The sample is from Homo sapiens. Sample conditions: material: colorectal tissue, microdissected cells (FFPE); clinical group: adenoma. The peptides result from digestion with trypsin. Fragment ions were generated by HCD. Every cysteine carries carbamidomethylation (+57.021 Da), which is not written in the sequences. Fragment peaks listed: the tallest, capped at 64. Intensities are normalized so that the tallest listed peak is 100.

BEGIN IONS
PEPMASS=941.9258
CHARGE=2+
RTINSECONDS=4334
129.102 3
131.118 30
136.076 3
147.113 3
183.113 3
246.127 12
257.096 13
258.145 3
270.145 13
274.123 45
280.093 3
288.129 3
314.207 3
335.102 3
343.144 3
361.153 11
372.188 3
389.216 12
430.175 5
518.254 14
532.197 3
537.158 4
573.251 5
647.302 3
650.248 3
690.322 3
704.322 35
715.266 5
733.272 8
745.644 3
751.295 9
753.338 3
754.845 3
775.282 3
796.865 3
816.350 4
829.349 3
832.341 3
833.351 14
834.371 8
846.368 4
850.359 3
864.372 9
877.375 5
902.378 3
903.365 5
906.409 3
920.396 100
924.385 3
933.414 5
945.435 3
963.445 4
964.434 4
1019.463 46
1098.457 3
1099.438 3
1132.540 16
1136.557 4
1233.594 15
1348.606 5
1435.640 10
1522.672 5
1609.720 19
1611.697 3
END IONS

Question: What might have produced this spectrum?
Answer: LCSSSDTLVSEGEENQK, confident

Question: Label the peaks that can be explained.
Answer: 129.10 y1-18, 147.11 y1, 246.13 a2, 258.15 y2-17, 274.12 b2, 314.21 internal TLV, 335.10 internal CSS, 343.14 b3-18, 361.15 b3, 372.19 y3-17, 389.22 y3, 430.18 b4-18, 518.25 y4, 647.30 y5, 650.25 b6, 704.32 y6, 733.27 b7-18, 751.30 b7, 753.34 y14-17^2+, 796.87 y15-17^2+, 816.35 y7-17, 833.35 y7, 846.37 b8-18, 864.37 b8, 902.38 y8-18, 903.37 y8-17, 920.40 y8, 933.41 p-17^2+, 945.44 b9-18, 963.45 b9, 1019.46 y9, 1132.54 y10, 1233.59 y11, 1348.61 y12, 1435.64 y13, 1522.67 y14, 1609.72 y15

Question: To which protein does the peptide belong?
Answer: Protein FAM83B (FAM83B, Q5T0W9), residues 800 to 816.

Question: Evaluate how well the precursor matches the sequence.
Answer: The calculated m/z is 941.9204, so the error is +5.8 ppm.